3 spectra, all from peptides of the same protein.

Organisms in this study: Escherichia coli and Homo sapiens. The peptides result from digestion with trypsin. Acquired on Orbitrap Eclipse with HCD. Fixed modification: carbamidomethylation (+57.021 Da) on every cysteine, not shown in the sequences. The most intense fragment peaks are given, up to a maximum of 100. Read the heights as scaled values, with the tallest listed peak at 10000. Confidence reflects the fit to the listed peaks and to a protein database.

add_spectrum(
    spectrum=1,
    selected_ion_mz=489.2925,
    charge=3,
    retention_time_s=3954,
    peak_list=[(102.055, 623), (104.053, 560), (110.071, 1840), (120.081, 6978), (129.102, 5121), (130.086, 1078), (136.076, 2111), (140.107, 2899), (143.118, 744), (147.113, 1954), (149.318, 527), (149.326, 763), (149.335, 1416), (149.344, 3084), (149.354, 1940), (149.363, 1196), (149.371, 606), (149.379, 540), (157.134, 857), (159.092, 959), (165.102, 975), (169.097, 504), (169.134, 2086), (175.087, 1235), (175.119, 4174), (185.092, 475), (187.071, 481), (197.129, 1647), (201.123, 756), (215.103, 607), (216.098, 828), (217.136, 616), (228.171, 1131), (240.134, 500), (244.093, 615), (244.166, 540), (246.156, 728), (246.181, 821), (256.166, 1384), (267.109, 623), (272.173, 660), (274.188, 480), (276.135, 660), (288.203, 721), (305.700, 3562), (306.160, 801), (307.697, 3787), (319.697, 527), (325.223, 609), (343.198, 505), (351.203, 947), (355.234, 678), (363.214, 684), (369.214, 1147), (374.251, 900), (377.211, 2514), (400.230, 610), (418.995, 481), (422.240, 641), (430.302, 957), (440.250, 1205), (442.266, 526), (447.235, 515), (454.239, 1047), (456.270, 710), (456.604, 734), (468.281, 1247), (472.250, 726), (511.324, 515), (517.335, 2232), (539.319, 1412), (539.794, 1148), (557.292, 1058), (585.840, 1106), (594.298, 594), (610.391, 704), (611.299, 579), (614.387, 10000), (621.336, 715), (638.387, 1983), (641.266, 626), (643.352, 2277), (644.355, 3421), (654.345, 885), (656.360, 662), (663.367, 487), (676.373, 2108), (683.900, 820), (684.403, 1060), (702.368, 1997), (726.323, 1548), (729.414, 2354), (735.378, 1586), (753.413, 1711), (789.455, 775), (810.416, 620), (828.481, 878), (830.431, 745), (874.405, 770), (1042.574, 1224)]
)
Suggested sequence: VPVKDVVDPSK[+56.0262]VK, probability 90%
Peak annotations: 614.39: y(5), 129.10: y(1)-H2O, 307.70: y(5)^2, 729.41: y(6), 517.34: y(4), 169.13: a(2), 638.39: b(6), 147.11: y(1), 197.13: b(2), 539.32: b(5), 468.28: int. PSK[+56.0262]V, 1042.57: y(9), 440.25: int. PVKD, 369.21: int. PSK[+56.0262], 228.17: y(2)-H2O, 585.84: y(10)^2, 130.09: y(1)-NH3, 684.40: y(12)^2 13C, 430.30: y(3), 351.20: int. PSK[+56.0262]-H2O, 828.48: y(7), 246.18: y(2), 683.90: y(12)^2, 456.60: y(12)^3 13C, 456.27: y(12)^3, 610.39: a(6), 325.22: int. PVK, 319.70: b(6)^2, 442.27: int. VKDV, 511.32: a(5), 343.20: int. VKD

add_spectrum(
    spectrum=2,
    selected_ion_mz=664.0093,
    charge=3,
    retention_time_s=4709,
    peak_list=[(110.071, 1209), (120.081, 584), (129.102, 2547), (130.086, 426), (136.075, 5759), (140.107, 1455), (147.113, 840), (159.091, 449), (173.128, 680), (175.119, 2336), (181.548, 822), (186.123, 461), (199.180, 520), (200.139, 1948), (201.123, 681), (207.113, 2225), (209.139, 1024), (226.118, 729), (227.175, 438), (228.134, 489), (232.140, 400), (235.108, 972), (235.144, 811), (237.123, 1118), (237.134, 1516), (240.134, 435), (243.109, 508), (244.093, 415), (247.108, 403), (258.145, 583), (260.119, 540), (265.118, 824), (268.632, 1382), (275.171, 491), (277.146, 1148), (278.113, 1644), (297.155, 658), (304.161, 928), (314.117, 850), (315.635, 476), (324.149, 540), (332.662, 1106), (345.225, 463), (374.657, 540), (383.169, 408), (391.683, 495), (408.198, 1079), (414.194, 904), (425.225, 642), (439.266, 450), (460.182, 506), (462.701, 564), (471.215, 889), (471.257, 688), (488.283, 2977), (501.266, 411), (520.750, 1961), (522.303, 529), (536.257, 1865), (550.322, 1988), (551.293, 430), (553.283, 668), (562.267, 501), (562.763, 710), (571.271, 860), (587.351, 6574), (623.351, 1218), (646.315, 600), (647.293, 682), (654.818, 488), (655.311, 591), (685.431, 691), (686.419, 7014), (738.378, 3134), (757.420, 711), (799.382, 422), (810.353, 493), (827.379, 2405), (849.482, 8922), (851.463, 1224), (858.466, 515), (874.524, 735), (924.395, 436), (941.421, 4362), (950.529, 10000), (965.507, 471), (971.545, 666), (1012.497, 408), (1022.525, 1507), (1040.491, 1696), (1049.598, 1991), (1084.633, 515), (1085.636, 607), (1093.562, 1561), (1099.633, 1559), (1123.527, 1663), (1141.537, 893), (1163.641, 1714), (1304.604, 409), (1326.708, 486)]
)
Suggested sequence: HVGNQQYNVTYVVK[+56.0262]ER, probability 90%
Peak annotations: 950.53: y(7), 849.48: y(6), 686.42: y(5), 587.35: y(4), 136.08: imm(Y), 941.42: b(8), 488.28: y(3), 827.38: b(7), 175.12: y(1), 1049.60: y(8), 520.75: b(9)^2, 536.26: b(5), 1163.64: y(9), 1040.49: b(9), 1123.53: b(10)-H2O, 278.11: int. YN, 237.13: b(2), 268.63: b(5)^2, 110.07: imm(H), 237.12: int. TY-CO, 332.66: b(6)^2, 408.20: b(4), 209.14: a(2), 304.16: y(2), 414.19: b(7)^2, 1141.54: b(10), 471.22: b(8)^2, 571.27: b(10)^2, 265.12: int. TY, 562.76: b(10)-NH3^2, 471.26: y(3)-NH3, 647.29: b(6)-NH3, 201.12: int. VT, 173.13: int. VT-CO, 462.70: b(8)-NH3^2, 324.15: b(6)-NH3^2, 260.12: b(5)-NH3^2, 243.11: int. NQ, 562.27: b(10)-H2O^2, 810.35: b(7)-NH3, 1326.71: y(10), 924.40: b(8)-NH3, 799.38: a(7), 1304.60: b(11), 1012.50: a(9), 247.11: int. TY-H2O

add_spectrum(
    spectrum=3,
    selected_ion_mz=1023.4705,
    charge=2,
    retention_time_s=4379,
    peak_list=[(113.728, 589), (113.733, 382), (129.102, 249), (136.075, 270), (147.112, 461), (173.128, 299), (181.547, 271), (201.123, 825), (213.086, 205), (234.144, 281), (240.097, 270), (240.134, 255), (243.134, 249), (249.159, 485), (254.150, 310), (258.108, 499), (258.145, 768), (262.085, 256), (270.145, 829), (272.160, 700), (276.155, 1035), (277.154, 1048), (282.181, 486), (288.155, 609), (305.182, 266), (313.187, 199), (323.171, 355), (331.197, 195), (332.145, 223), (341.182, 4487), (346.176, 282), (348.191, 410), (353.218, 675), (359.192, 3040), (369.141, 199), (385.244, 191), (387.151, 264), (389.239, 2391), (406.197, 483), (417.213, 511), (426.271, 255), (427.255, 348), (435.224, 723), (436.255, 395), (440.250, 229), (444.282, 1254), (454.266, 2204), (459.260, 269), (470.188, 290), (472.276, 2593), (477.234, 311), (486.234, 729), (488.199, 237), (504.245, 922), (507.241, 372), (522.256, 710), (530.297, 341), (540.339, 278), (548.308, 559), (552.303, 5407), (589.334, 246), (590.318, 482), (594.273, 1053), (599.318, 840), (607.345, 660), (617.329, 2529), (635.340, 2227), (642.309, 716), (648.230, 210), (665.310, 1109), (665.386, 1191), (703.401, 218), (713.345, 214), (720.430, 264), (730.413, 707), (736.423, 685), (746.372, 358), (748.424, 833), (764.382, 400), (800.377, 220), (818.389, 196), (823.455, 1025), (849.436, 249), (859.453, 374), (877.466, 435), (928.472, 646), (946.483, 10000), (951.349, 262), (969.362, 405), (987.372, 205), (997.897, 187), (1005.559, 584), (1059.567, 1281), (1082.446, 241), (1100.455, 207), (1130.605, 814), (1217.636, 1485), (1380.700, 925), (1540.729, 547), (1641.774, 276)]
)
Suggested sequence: SSTETCYSAIPK[+56.0262]ASSDASK, probability 90%
Peak annotations: 946.48: y(9), 1217.64: y(12), 1059.57: y(10), 665.31: y(7), 594.27: y(6), 1380.70: y(13), 1130.61: y(11), 435.22: int. YSAI, 642.31: int. PK[+56.0262]ASSD, 272.16: int. SAI, 353.22: int. PK[+56.0262]A, 928.47: y(9)-H2O, 288.16: y(3)-NH3, 1540.73: y(14), 258.11: b(3)-H2O, 282.18: int. AIP, 147.11: y(1), 969.36: b(9)-H2O, 507.24: y(5), 254.15: int. SAI-H2O, 234.14: y(2), 1641.77: y(15), 136.08: imm(Y), 305.18: y(3), 387.15: b(4)-H2O, 129.10: y(1)-H2O, 849.44: y(8), 1082.45: b(10)-H2O, 488.20: b(5)-H2O, 440.25: int. PK[+56.0262]AS, 332.15: int. TET, 648.23: b(6)-H2O, 1100.46: b(10), 987.37: b(9)

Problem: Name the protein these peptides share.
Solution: Filamin-B (FLNB, O75369, Homo sapiens).